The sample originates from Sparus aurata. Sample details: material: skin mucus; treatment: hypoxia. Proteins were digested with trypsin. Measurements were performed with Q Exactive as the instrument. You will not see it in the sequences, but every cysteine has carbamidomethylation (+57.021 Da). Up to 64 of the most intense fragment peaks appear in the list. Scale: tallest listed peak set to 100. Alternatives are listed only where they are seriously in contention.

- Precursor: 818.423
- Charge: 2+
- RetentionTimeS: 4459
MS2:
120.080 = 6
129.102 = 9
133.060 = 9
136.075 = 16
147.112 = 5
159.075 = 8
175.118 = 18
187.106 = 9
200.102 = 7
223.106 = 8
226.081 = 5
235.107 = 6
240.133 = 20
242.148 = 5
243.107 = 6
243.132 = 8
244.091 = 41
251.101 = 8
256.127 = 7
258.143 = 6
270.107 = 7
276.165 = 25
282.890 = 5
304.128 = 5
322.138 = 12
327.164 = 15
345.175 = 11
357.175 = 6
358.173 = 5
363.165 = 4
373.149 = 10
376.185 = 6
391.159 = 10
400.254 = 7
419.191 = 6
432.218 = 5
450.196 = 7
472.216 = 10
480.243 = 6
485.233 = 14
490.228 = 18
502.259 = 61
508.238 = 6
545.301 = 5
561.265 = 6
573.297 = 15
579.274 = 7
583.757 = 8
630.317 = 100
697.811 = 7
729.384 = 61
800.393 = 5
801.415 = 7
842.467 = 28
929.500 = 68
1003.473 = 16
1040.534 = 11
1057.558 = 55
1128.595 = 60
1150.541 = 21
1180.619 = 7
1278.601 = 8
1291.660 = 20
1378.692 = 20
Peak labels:
y1: 175.12
y2: 276.17
y4: 502.26
y5: 573.30
y6: 630.32
y7: 729.38
y8: 842.47
y9: 929.50
y10: 1057.56
y11: 1128.60
y12: 1291.66
y13: 1378.69
b2: 159.08
b3: 258.14
b4: 345.18
b5: 508.24
b6: 579.27
y4-NH3: 485.23
y10-NH3: 1040.53
b3-H2O: 240.13
b4-H2O: 327.16
b5-H2O: 490.23
b6-H2O: 561.27
a5: 480.24
int(SV): 187.11
int(AQ): 200.10
int(SY-CO): 223.11
int(YA): 235.11
int(SY): 251.10
int(SYA-H2O): 304.13
int(SYA): 322.14
int(YAQ): 363.17
int(SYAQ): 450.20
Y immonium: 136.08
Proposed sequence: ASVSYAQSLVGAPETR
Probability: 99%
Modified residues: none
Calculated mass: 1634.8264 Da
Explained intensity: 74%
Source protein: Mitochondrial-processing peptidase subunit beta (UQCRC1, A0A671VLZ9)
Species: Sparus aurata
Residues the ladder does not order: A1-S2, P13-E14